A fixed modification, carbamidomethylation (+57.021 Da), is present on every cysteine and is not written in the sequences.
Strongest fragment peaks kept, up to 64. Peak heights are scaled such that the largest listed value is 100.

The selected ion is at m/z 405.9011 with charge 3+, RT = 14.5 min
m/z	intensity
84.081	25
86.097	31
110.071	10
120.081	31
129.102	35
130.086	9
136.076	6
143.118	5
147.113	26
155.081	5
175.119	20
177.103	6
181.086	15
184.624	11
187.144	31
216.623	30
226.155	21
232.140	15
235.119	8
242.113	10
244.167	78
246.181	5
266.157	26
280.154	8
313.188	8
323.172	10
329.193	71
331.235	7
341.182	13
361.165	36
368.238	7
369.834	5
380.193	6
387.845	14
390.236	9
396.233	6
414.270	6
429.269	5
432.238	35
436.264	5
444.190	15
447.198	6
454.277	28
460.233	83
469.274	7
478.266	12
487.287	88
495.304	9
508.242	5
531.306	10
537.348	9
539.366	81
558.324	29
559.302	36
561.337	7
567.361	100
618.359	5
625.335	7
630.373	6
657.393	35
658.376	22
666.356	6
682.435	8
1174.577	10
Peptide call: RGM[+15.9949]VVVAPGSVK [secure]
Modifications: oxidation on M3 | Precursor mass error: +0.8 ppm | Backbone bonds with an ion: 8 of 11 | Neutral mass: 1214.681 Da
Peak annotations: 147.113 (y1); 246.181 (y2); 390.236 (y4); 487.287 (y5); 558.324 (y6); 657.393 (y7); 361.165 (b3); 181.086 (b3 2+); 460.233 (b4); 559.302 (b5); 280.154 (b5 2+); 658.376 (b6); 129.102 (y1-H2O); 130.086 (y1-NH3); 469.274 (y5-H2O); 396.233 (b4-CH4SO); 495.304 (b5-CH4SO); 432.238 (a4); 531.306 (a5); 630.373 (a6); 242.113 (PGS internal); 341.182 (PGSV internal); 84.081 (imm. K-NH3)

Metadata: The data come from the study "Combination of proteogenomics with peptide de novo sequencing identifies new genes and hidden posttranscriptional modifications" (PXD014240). Taxonomy: Sordaria macrospora. Experimental condition: strain: R19027 (wild type); genotype: wild type; genome: PRJNA391581; material: mycelium; time: 7 days; medium: BMM liquid medium; method: trypsin digestion, pH 8. The protein sample was treated with trypsin for digestion.